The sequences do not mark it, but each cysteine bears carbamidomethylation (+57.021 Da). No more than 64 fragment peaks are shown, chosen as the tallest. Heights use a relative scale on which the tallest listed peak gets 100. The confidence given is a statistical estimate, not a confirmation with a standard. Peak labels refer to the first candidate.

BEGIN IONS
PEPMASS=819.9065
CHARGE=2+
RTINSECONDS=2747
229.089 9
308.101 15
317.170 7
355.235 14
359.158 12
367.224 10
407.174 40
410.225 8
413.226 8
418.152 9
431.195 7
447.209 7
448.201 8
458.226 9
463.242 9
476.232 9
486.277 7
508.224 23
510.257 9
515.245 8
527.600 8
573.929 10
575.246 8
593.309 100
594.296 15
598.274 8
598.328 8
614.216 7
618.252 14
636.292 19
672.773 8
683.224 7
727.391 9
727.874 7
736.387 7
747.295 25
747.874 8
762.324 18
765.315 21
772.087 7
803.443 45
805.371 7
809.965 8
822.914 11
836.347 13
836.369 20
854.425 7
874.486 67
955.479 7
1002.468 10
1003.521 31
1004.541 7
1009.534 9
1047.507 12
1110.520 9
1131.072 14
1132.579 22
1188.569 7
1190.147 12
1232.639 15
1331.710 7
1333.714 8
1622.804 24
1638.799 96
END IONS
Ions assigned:
mz,ion
308.10,b2
359.16,internal TQE
407.17,b3
447.21,internal PMAF
458.23,internal VTQE
508.22,b4
593.31,y5
636.29,b5
765.32,b6
803.44,y7
836.37,b7
874.49,y8
1003.52,y9
1232.64,y11
1331.71,y12
1638.80,precursor
Assignment: FCVTQEAPIPMAFK 99%
Modified residues: only the fixed ones | Calculated mass: 1637.7946 Da | Precursor mass error: +2.4 ppm | Protein match: Nitropropane dioxygenase/trans-enoyl-CoA reductase family (CCNA_03085, A0A0H3CC85) | Protein positions: 203-216 | Organism: Caulobacter vibrioides | Precursor neutral mass: 1637.798 Da | Stretches of unproven order: F1-C2, P8-I9, P10-K14

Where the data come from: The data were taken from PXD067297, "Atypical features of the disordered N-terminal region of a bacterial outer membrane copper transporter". Source species: Caulobacter vibrioides NA1000. For digestion, trypsin was used. The instrument used was timsTOF Pro.